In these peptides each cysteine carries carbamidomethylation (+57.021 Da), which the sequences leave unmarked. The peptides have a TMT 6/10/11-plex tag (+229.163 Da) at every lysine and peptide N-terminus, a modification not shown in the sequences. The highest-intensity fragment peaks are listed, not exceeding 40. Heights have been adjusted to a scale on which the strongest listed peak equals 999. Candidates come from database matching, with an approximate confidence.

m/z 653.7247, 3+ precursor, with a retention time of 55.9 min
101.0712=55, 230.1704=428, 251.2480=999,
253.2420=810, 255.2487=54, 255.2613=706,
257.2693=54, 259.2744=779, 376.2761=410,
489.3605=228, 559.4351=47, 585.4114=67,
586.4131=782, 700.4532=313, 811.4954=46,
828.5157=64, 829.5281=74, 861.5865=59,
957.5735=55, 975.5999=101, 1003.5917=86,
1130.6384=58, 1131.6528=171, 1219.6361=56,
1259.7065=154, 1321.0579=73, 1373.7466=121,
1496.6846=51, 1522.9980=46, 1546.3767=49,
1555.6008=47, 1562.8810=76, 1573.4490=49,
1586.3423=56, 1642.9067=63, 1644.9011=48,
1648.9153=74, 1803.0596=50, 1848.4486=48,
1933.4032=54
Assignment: KNQSSQQNPLK (secure)
Modifications: only the fixed ones; Mass error: +0.3 ppm; Cleavages seen: 7 of 10; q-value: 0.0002; Organism: Mytilus galloprovincialis; Measured neutral mass: 1958.152 Da
Peaks accounted for:
101.0712=55 = Imm-Q, 230.1704=428 = whole tag, 251.2480=999 = ?,
253.2420=810 = ?, 255.2487=54 = ?, 255.2613=706 = ?,
257.2693=54 = ?, 259.2744=779 = ?, 376.2761=410 = y1,
489.3605=228 = y2, 559.4351=47 = a1, 585.4114=67 = ?,
586.4131=782 = y3, 700.4532=313 = y4, 811.4954=46 = y5-NH3,
828.5157=64 = y5, 829.5281=74 = b3, 861.5865=59 = ?,
957.5735=55 = ?, 975.5999=101 = a5, 1003.5917=86 = b5,
1130.6384=58 = y8, 1131.6528=171 = b6, 1219.6361=56 = ?,
1259.7065=154 = b7, 1321.0579=73 = ?, 1373.7466=121 = b8,
1496.6846=51 = ?, 1522.9980=46 = ?, 1546.3767=49 = ?,
1555.6008=47 = ?, 1562.8810=76 = ?, 1573.4490=49 = ?,
1586.3423=56 = ?, 1642.9067=63 = ?, 1644.9011=48 = ?,
1648.9153=74 = ?, 1803.0596=50 = ?, 1848.4486=48 = ?,
1933.4032=54 = ?

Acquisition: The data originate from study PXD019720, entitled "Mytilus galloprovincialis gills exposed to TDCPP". Sample source (organism): Mytilus galloprovincialis. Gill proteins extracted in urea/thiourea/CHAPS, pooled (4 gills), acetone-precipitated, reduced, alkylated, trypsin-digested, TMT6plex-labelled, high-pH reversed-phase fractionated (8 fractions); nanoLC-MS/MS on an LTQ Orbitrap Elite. Experimental condition: run type: fraction series; material: gills; mixed conditions: control, solvent control (acetone) and TDCPP 10 µg/L at 7 and 28 days; extract: high pH reversed-phase peptide fraction; fraction: fraction 7. Proteins were digested with trypsin. Spectra from LTQ Orbitrap Elite.